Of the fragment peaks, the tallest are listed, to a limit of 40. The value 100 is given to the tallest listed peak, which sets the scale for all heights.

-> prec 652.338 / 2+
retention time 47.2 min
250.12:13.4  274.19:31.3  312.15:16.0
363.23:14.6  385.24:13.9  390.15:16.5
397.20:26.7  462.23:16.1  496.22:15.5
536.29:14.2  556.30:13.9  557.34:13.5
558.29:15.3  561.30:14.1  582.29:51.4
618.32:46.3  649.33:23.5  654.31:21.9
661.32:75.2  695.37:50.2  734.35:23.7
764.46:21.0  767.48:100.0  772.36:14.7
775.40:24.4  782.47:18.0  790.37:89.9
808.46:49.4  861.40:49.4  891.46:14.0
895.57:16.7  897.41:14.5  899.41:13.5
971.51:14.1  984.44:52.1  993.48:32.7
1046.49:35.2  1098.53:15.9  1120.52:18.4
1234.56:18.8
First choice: AFNYLLNAYSK
Posterior probability: 99%
Also possible: -
Theoretical neutral mass: 1302.6608 Da
Share of listed intensity explained: 18%
Backbone bonds with an ion: 5 of 10
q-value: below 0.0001
Neutral mass: 1302.661 Da
Residues whose order the peaks leave open: A1-N3, N7-A8, Y9-K11
Interpreted peaks:
397.20 y3
496.22 b4
582.29 y5
695.37 y6
808.46 y7
971.51 y8

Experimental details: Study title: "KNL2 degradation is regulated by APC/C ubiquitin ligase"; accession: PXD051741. The sample was sourced from Arabidopsis thaliana. Proteolytic enzyme: trypsin. Mass spectrometer used: maXis.